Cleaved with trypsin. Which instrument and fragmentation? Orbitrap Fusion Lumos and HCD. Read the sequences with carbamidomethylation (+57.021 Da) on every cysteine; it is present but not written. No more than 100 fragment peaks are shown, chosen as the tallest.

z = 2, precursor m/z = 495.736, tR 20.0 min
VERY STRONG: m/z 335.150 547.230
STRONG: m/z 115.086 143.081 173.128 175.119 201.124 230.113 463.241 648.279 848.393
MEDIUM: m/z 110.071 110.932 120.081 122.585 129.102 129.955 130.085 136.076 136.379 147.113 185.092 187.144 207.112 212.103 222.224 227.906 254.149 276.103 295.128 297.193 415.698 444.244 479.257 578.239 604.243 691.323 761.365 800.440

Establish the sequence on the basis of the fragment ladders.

From precursor m/z 495.736 and charge 2+, the neutral mass comes to 989.457 Da.

Reading from the C-terminal end, the y series starts at water plus a proton (19.018):
y1 175.119: +156.101 = R
y2 335.150: +160.031 = C(+57.02)
y4 547.230: +212.080 = tentatively D + P, order unknown
y5 648.279: +101.049 = T
y6 761.365: +113.086 = L/I
y7 848.393: +87.028 = S
Taking the last y ion from MH+ leaves 142.07 = a gap consistent with A + A

b ions: N-terminus first, starting mass one proton (1.007):
b2 143.081: +142.074 = a gap consistent with A + A
b3 230.113: +87.032 = S
b5 444.244: +214.131 = tentatively L/I + T, order unknown

Reading, N- to C-terminus: [142.074 Da]SLT[212.080 Da]CR (unresolved stretches are given as masses). Leu and Ile weigh the same, so both are written L.

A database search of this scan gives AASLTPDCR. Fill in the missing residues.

Gap 142.074 -> AA (142.074)
Gap 212.080 -> PD (212.080)
Its calculated mass is 989.460 Da, and the precursor gives 989.457.

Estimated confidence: high, 99%
Assignments: y1 = 175.119, y2 = 335.150, y4 = 547.230, y5 = 648.279, y6 = 761.365, y7 = 848.393, b2 = 143.081, b3 = 230.113, b5 = 444.244, y7-H2O++ = 415.698, b3-H2O = 212.103, a2 = 115.086, int SL-CO = 173.128, int SL = 201.124